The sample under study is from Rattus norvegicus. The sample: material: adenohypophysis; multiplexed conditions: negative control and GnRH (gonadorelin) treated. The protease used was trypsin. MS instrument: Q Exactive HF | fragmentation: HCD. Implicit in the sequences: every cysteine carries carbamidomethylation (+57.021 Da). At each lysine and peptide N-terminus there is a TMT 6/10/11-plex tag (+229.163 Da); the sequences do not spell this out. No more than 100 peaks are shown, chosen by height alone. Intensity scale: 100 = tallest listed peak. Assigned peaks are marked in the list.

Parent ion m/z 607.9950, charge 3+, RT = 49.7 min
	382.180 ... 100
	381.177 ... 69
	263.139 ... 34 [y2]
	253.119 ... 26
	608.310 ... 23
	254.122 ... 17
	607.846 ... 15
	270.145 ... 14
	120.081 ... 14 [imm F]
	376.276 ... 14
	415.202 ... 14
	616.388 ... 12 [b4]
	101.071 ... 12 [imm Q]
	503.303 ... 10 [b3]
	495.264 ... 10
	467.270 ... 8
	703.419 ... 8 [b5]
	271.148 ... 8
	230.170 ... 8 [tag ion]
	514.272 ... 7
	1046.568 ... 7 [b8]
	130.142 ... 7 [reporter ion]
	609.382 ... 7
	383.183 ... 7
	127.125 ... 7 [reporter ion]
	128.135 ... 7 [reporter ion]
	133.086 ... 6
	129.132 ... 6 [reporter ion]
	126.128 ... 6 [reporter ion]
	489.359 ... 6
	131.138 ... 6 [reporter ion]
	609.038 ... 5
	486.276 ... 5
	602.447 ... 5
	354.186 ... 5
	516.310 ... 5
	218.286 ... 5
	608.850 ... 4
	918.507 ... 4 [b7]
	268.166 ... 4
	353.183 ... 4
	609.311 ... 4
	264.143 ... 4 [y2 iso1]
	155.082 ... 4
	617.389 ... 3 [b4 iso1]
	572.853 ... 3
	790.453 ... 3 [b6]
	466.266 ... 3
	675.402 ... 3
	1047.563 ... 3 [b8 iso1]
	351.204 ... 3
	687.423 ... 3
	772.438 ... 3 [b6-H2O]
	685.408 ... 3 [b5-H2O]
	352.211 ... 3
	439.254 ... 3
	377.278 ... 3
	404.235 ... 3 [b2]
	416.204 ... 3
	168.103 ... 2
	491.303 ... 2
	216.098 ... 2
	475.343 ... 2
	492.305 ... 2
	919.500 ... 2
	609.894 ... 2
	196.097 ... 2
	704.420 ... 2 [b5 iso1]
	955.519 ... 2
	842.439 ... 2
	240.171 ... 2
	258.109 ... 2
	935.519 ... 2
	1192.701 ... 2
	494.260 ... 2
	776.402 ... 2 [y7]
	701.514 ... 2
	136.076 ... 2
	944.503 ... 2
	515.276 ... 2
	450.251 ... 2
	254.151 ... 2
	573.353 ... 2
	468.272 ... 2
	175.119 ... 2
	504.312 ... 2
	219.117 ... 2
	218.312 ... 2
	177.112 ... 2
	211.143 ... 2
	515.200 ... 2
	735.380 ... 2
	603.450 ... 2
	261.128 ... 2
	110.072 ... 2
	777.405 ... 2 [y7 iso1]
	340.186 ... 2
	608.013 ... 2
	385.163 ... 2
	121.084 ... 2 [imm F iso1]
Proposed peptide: SSVLSSQQP(+15.99)GLMVPF
Assignment confidence: more likely than not, 80%
Could also be: SSVLSSQQPGLM(+15.99)VPF [less likely, 20%]
The site of the modification is ambiguous.
Protein: SEC24 homolog A, COPII coat complex component (Sec24a, D3ZZA8) | Residues: 876-890 | Measured neutral mass: 1820.963 Da